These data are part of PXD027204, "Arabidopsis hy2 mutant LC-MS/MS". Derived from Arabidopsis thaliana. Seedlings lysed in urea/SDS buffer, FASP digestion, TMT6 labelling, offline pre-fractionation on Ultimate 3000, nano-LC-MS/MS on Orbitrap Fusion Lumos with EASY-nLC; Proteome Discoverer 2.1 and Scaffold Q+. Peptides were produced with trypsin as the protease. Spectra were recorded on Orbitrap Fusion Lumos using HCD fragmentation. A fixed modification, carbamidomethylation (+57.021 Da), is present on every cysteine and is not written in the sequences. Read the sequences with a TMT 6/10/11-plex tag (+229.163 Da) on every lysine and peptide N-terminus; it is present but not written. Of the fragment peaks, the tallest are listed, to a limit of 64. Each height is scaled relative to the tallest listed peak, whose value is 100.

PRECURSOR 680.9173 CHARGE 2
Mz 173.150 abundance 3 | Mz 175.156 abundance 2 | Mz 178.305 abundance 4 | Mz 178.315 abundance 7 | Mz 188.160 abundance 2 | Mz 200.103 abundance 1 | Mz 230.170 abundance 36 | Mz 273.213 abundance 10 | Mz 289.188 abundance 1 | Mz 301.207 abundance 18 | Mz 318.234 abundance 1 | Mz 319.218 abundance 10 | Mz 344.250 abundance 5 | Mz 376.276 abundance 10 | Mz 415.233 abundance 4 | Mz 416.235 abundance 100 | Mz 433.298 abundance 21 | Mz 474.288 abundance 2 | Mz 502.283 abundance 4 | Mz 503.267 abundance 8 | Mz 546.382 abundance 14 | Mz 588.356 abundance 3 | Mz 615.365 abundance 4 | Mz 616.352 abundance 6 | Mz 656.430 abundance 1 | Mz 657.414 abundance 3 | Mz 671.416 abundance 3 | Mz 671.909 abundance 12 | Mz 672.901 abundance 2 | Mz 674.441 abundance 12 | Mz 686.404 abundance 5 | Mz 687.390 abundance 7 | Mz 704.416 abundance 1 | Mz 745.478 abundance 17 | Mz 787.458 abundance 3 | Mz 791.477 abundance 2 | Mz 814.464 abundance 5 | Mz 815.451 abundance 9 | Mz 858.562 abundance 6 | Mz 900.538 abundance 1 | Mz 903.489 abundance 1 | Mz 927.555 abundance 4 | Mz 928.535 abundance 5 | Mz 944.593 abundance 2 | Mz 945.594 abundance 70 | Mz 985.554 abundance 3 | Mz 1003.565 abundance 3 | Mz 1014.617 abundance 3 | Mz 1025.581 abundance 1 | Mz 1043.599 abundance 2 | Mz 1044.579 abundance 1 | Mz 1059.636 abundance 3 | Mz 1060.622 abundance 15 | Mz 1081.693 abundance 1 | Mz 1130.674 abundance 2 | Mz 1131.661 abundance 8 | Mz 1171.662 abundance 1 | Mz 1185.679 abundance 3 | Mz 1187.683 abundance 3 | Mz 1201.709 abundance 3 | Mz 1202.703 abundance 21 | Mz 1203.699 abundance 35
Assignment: AN(deam)SLAQLGK
How sure: very high
Modifications: deamidation on N2
Theoretical neutral mass: 1359.8128 Da
Precursor error: +5.4 ppm
Matched intensity: 71%
Bond coverage: 8 of 8
Order not shown by the fragments: none
Explained peaks:
Mz 173.150 abundance 3 annotation n/a | Mz 175.156 abundance 2 annotation n/a | Mz 178.305 abundance 4 annotation n/a | Mz 178.315 abundance 7 annotation n/a | Mz 188.160 abundance 2 annotation n/a | Mz 200.103 abundance 1 annotation AQ internal | Mz 230.170 abundance 36 annotation intact tag | Mz 273.213 abundance 10 annotation a1 | Mz 289.188 abundance 1 annotation n/a | Mz 301.207 abundance 18 annotation b1 | Mz 318.234 abundance 1 annotation n/a | Mz 319.218 abundance 10 annotation n/a | Mz 344.250 abundance 5 annotation n/a | Mz 376.276 abundance 10 annotation y1 | Mz 415.233 abundance 4 annotation n/a | Mz 416.235 abundance 100 annotation b2 | Mz 433.298 abundance 21 annotation y2 | Mz 474.288 abundance 2 annotation n/a | Mz 502.283 abundance 4 annotation n/a | Mz 503.267 abundance 8 annotation b3 | Mz 546.382 abundance 14 annotation y3 | Mz 588.356 abundance 3 annotation a4 | Mz 615.365 abundance 4 annotation n/a | Mz 616.352 abundance 6 annotation b4 | Mz 656.430 abundance 1 annotation y4-H2O | Mz 657.414 abundance 3 annotation y4-NH3 | Mz 671.416 abundance 3 annotation n/a | Mz 671.909 abundance 12 annotation prec-H2O 2+ | Mz 672.901 abundance 2 annotation n/a | Mz 674.441 abundance 12 annotation y4 | Mz 686.404 abundance 5 annotation n/a | Mz 687.390 abundance 7 annotation b5 | Mz 704.416 abundance 1 annotation n/a | Mz 745.478 abundance 17 annotation y5 | Mz 787.458 abundance 3 annotation a6 | Mz 791.477 abundance 2 annotation n/a | Mz 814.464 abundance 5 annotation n/a | Mz 815.451 abundance 9 annotation b6 | Mz 858.562 abundance 6 annotation y6 | Mz 900.538 abundance 1 annotation a7 | Mz 903.489 abundance 1 annotation n/a | Mz 927.555 abundance 4 annotation n/a | Mz 928.535 abundance 5 annotation b7 | Mz 944.593 abundance 2 annotation n/a | Mz 945.594 abundance 70 annotation y7 | Mz 985.554 abundance 3 annotation b8 | Mz 1003.565 abundance 3 annotation n/a | Mz 1014.617 abundance 3 annotation n/a | Mz 1025.581 abundance 1 annotation n/a | Mz 1043.599 abundance 2 annotation y8-NH3 | Mz 1044.579 abundance 1 annotation n/a | Mz 1059.636 abundance 3 annotation n/a | Mz 1060.622 abundance 15 annotation y8 | Mz 1081.693 abundance 1 annotation n/a | Mz 1130.674 abundance 2 annotation n/a | Mz 1131.661 abundance 8 annotation n/a | Mz 1171.662 abundance 1 annotation n/a | Mz 1185.679 abundance 3 annotation n/a | Mz 1187.683 abundance 3 annotation n/a | Mz 1201.709 abundance 3 annotation n/a | Mz 1202.703 abundance 21 annotation n/a | Mz 1203.699 abundance 35 annotation n/a